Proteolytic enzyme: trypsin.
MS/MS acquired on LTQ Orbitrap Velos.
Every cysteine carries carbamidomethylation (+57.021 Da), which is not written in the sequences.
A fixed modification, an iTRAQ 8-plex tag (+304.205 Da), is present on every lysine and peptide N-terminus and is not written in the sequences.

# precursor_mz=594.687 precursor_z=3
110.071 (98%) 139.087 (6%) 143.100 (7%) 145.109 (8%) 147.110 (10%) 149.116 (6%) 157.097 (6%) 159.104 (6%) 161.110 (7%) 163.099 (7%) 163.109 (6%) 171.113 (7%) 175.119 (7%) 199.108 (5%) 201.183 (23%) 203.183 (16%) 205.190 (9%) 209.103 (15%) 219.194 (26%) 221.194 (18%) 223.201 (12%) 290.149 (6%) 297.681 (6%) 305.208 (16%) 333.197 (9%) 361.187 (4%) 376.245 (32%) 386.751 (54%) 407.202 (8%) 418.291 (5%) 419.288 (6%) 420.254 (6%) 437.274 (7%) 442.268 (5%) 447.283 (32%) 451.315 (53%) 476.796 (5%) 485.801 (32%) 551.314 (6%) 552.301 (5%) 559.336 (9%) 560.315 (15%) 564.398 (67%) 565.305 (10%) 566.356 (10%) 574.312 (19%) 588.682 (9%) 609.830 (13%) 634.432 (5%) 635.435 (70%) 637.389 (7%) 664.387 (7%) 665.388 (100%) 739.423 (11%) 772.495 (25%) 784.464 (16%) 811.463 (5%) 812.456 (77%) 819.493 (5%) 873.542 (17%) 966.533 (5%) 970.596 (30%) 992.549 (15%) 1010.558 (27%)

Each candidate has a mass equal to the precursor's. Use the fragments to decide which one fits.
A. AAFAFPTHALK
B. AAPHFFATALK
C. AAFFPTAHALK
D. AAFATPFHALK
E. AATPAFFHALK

The answer is A.

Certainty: secure, 99%
What each peak is:
451.315	y(1)
564.398	y(2)
635.435	y(3)
772.495	y(4)
386.751	y(4) 2+
873.542	y(5)
437.274	y(5) 2+
970.596	y(6)
485.801	y(6) 2+
559.336	y(7) 2+
376.245	b(1)
447.283	b(2)
665.388	b(4)
812.456	b(5)
1010.558	b(7)
574.312	b(8) 2+
609.830	b(9) 2+
476.796	y(6)-H2O 2+
992.549	b(7)-H2O
565.305	b(8)-H2O 2+
419.288	a(2)
566.356	a(3)
784.464	a(5)
588.682	parent-H2O 3+
171.113	internal PT-CO
199.108	internal PT
209.103	internal HA
290.149	internal AFA
407.202	internal PTHA
110.071	H immonium